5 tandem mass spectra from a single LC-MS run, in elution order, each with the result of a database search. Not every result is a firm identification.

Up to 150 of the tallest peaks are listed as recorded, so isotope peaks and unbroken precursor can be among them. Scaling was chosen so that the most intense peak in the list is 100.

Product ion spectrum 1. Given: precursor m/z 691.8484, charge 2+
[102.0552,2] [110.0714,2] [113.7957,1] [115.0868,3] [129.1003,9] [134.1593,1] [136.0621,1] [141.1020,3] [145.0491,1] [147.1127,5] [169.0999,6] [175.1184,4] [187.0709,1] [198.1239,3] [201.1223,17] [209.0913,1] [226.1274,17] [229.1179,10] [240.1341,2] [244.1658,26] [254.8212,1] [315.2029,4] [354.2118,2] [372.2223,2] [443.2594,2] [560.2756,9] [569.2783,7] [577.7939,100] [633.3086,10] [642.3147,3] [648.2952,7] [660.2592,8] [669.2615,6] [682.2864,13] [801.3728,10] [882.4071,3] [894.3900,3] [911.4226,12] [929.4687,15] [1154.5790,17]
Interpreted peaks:
102.0552	Imm-E
147.1127	y1
201.1223	a2
229.1179	b2
244.1658	y2
315.2029	y3
354.2118	int(PQK)
443.2594	y4
569.2783	y10-NH3 2+
577.7939	y10 2+
633.3086	y11-H2O 2+
642.3147	y11 2+
801.3728	y7
929.4687	y8
1154.5790	y10
Candidates:
- VEPQKN[Deamidated]NEQAPK (50%)
- VEPQKNN[Deamidated]EQAPK (45%)
The peaks do not settle the modification site.

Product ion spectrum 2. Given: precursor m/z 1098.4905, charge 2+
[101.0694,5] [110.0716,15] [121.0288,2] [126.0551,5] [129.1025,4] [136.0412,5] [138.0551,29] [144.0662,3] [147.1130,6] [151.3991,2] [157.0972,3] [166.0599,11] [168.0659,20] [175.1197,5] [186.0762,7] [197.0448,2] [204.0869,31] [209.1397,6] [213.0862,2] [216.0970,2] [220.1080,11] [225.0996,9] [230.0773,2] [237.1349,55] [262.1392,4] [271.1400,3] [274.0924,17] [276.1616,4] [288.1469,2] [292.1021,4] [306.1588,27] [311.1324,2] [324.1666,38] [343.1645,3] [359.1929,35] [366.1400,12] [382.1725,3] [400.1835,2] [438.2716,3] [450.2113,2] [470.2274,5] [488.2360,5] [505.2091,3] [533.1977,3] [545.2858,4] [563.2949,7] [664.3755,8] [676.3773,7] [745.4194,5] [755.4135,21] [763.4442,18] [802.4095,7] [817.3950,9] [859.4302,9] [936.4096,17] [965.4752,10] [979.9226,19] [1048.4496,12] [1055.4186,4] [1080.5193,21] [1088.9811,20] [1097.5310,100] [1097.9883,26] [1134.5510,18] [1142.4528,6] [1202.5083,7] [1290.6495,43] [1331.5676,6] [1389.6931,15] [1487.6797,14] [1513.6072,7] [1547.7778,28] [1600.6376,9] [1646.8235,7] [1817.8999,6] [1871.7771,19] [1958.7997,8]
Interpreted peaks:
110.0716	Imm-H
129.1025	y1-H2O
147.1130	y1
209.1397	a2
216.0970	int(SGA)
237.1349	b2
262.1392	y2
306.1588	b3-H2O
324.1666	b3
359.1929	y3
470.2274	y4-H2O
488.2360	y4
817.3950	y7
936.4096	y17 2+
979.9226	y18 2+
1048.4496	y19 2+
1088.9811	prec-H2O 2+
1097.9883	prec 2+
1142.4528	b11
1202.5083	y10
1331.5676	y11
Candidates:
- VHSPSGAVEEC[Methylthio]HVSELEPDK picked at isotope +1 (99%)
Intensity explained: 35%
Cleavages seen: 11 of 19

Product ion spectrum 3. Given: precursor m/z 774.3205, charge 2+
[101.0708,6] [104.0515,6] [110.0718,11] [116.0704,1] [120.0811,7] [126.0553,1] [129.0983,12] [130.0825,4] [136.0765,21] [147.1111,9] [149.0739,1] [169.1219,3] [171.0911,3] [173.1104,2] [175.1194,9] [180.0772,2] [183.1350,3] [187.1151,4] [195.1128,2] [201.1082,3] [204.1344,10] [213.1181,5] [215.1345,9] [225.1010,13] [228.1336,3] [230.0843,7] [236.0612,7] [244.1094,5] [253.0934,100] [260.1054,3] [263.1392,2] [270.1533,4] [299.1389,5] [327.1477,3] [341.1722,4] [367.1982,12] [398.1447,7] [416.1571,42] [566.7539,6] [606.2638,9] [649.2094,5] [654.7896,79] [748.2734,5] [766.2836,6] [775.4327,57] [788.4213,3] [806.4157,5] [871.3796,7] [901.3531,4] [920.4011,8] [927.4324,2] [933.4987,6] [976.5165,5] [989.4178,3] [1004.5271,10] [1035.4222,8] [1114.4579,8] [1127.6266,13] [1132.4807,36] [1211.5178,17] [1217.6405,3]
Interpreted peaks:
110.0718	Imm-H
120.0811	Imm-F
136.0765	Imm-Y
147.1111	y1
204.1344	y2
225.1010	a2
253.0934	b2
263.1392	int(VY)
367.1982	y3
398.1447	b3-H2O
416.1571	b3
920.4011	y8
1035.4222	y9
1132.4807	y10
Candidates:
- DHYPN[Deamidated]GFC[Methylthio]TVYGK (90%)
Intensity explained: 44%
Cleavages seen: 7 of 12

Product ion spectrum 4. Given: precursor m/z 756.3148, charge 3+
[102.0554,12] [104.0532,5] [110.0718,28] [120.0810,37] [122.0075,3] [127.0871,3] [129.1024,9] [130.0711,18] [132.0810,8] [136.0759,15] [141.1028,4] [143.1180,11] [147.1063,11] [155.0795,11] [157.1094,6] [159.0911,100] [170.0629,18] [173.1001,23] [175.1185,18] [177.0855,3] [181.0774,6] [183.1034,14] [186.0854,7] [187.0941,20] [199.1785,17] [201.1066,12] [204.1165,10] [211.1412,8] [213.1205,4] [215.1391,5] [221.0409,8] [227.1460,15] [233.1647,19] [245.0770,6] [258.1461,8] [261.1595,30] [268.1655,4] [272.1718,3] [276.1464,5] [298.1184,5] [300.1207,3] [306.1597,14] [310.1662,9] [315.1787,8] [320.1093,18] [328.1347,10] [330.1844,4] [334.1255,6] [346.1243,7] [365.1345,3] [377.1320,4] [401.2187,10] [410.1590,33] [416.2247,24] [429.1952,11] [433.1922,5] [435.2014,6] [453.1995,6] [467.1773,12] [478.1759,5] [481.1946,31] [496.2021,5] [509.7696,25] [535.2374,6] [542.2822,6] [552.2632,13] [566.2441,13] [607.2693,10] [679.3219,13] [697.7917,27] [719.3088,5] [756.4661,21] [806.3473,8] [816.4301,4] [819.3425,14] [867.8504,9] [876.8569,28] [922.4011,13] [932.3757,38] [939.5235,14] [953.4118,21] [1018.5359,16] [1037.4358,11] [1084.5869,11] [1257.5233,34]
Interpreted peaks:
102.0554	a1
104.0532	Imm-M
110.0718	Imm-H
136.0759	Imm-Y
157.1094	y1-H2O
159.0911	Imm-W
175.1185	y1
306.1597	y2
435.2014	y3
453.1995	y7-NH3 2+
566.2441	y4
679.3219	y5
697.7917	y11 2+
819.3425	y13 2+
867.8504	y14-H2O 2+
876.8569	y14 2+
922.4011	y7
932.3757	y15-NH3 2+
1037.4358	y8
1257.5233	y10
Candidates:
- EAWQN[Deamidated]GWHGYDNELMEMR (90%)
Intensity explained: 36%
Cleavages seen: 11 of 17

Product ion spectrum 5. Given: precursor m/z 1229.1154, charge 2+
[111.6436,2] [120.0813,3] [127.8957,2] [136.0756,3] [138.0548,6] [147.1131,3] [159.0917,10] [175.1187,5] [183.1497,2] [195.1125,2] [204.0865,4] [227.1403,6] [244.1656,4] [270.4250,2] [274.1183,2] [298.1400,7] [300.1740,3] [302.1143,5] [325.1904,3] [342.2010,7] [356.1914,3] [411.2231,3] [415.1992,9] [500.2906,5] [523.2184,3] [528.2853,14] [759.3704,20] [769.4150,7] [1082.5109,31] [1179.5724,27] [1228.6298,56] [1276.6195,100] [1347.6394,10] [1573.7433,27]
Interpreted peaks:
147.1131	y1
159.0917	Imm-W
195.1125	int(PP)
274.1183	int(DW-CO)
298.1400	int(PEA)
302.1143	int(DW)
342.2010	b3
356.1914	int(LQN)
415.1992	int(IDW)
528.2853	b4
759.3704	y6
769.4150	b6
1082.5109	y9
1179.5724	y10
1276.6195	y11
1347.6394	y12
1573.7433	y14
Candidates:
- IIDWLQNPEAPPPPEPAWEEK picked at isotope +1 (98%)
Intensity explained: 72%
Cleavages seen: 10 of 20

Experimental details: Taxonomy: Gallus gallus. Recorded for this sample: strain: specific-pathogen-free White Leghorn; material: spleen; time: 4 days post-infection. The sample was digested using trypsin. Instrument = Q Exactive.